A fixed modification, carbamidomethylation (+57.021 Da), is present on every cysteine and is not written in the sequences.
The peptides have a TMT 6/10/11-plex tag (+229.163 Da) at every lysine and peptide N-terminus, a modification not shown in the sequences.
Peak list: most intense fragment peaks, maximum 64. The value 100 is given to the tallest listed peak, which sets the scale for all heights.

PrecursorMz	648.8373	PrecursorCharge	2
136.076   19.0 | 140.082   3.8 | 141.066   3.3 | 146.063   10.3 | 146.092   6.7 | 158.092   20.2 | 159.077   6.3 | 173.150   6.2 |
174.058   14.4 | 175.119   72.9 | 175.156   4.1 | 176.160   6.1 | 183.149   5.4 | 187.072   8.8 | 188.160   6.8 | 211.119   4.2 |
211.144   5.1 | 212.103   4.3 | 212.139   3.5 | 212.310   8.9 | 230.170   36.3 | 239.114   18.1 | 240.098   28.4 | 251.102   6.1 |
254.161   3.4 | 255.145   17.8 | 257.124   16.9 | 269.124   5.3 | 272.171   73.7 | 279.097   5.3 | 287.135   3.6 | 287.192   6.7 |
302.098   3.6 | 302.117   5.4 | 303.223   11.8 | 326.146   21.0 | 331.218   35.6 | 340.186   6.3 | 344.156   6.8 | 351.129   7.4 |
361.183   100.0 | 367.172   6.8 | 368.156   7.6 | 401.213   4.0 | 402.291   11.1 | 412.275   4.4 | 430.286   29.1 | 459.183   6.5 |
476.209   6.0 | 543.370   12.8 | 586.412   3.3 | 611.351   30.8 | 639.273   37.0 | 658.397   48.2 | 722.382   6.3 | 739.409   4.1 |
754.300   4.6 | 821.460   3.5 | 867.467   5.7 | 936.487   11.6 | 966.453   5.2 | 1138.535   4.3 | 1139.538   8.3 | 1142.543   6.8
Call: TVIDYN[+0.9840]GER (0.99)
Molecular formula: C53[13C]4H90N13[15N]O20
Calculated monoisotopic mass: 1295.6560 Da
Mass error: +3.1 ppm
Matched intensity: 57%
Bond coverage: 7 of 8
Species: Mus musculus
Neutral mass: 1295.660 Da
Peak labels:
136.076   19.0 imm Y | 140.082   3.8 ? | 141.066   3.3 ? | 146.063   10.3 ? | 146.092   6.7 ? | 158.092   20.2 y1-NH3 | 159.077   6.3 internal GE-CO | 173.150   6.2 ? |
174.058   14.4 ? | 175.119   72.9 y1 | 175.156   4.1 ? | 176.160   6.1 ? | 183.149   5.4 ? | 187.072   8.8 internal GE | 188.160   6.8 ? | 211.119   4.2 ? |
211.144   5.1 ? | 212.103   4.3 ? | 212.139   3.5 ? | 212.310   8.9 ? | 230.170   36.3 whole tag | 239.114   18.1 ? | 240.098   28.4 ? | 251.102   6.1 internal DY-CO |
254.161   3.4 ? | 255.145   17.8 ? | 257.124   16.9 ? | 269.124   5.3 ? | 272.171   73.7 ? | 279.097   5.3 internal DY | 287.135   3.6 y2-NH3 | 287.192   6.7 ? |
302.098   3.6 internal N[+0.9840]GE | 302.117   5.4 ? | 303.223   11.8 a1 | 326.146   21.0 ? | 331.218   35.6 b1 | 340.186   6.3 ? | 344.156   6.8 y3-NH3 | 351.129   7.4 ? |
361.183   100.0 y3 | 367.172   6.8 ? | 368.156   7.6 ? | 401.213   4.0 ? | 402.291   11.1 a2 | 412.275   4.4 b2-H2O | 430.286   29.1 b2 | 459.183   6.5 y4-NH3 |
476.209   6.0 y4 | 543.370   12.8 b3 | 586.412   3.3 ? | 611.351   30.8 ? | 639.273   37.0 y5 | 658.397   48.2 b4 | 722.382   6.3 ? | 739.409   4.1 ? |
754.300   4.6 y6 | 821.460   3.5 b5 | 867.467   5.7 ? | 936.487   11.6 b6 | 966.453   5.2 y8 | 1138.535   4.3 ? | 1139.538   8.3 ? | 1142.543   6.8 ?

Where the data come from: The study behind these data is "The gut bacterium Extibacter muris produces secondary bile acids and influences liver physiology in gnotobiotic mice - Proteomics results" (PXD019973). The sample was obtained from Mus musculus. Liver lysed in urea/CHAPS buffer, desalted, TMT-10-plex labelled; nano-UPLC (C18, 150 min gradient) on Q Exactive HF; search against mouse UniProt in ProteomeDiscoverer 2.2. Conditions of this sample: material: liver. The protease used was trypsin. The instrument used was Q Exactive HF.